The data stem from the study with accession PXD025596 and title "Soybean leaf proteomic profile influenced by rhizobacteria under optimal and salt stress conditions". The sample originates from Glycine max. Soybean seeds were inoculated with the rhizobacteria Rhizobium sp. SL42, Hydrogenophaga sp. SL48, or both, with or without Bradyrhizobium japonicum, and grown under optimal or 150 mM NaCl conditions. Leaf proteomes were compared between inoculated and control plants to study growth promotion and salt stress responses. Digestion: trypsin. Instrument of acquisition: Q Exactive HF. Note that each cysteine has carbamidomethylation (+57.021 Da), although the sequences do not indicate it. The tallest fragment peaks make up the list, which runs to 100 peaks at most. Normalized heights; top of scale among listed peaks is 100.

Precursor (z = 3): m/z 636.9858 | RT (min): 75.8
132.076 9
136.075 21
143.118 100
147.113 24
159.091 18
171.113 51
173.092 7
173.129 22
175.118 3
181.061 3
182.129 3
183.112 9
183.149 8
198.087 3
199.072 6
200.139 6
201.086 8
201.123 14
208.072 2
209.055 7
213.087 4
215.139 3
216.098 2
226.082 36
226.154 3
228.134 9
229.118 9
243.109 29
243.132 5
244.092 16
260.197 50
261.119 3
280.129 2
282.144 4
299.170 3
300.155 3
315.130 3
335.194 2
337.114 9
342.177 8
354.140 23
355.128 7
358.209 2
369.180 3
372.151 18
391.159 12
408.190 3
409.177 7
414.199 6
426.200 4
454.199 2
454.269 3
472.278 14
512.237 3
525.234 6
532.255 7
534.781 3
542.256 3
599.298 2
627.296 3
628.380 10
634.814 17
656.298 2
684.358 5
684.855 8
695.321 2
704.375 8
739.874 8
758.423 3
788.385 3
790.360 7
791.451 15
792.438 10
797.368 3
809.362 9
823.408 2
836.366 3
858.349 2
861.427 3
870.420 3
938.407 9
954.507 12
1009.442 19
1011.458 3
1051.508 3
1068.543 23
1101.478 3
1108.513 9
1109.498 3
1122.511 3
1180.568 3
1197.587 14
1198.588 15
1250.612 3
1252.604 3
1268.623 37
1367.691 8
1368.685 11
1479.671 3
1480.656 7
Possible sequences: {"AVENQVAENYYRPDLK": "99%"}
Formula: C84H129N23O28
Theoretical neutral mass: 1907.9377 Da
Cleavages seen: 13 of 15
From protein: Ribosomal eL28/Mak16 domain-containing protein (LOC100499921, C6SY73)
Position in protein: 100-115
Taxon: Glycine max
Fragment annotation:
mz,ion
136.075,immonium Y
143.118,a2
147.113,y1
171.113,b2
173.092,internal AE-CO
200.139,internal QV-CO
201.086,internal AE
201.123,internal VE-CO
213.087,internal PD
216.098,internal EN-CO
226.082,internal EN-H2O
228.134,internal QV
229.118,internal VE
243.109,internal NQ
244.092,internal EN
260.197,y2
282.144,b3-H2O
299.170,internal QVA
300.155,b3
315.130,internal AEN
342.177,internal NQV
354.140,internal ENQ-H2O
372.151,internal ENQ
414.199,b4
454.269,y4-H2O
472.278,y4
525.234,b5-NH3
532.255,internal YRPD
534.781,y8^2+
542.256,b5
599.298,y9^2+
628.380,y5
634.814,y10^2+
684.358,y11^2+
684.855,y11^2+ M+1
739.874,y12-NH3^2+
791.451,y6
823.408,b8-H2O
938.407,b9-NH3
954.507,y7
1051.508,y8-NH3
1068.543,y8
1101.478,b10-NH3
1180.568,y9-NH3
1197.587,y9
1198.588,y9 M+1
1250.612,y10-H2O
1268.623,y10
1367.691,y11
1368.685,y11 M+1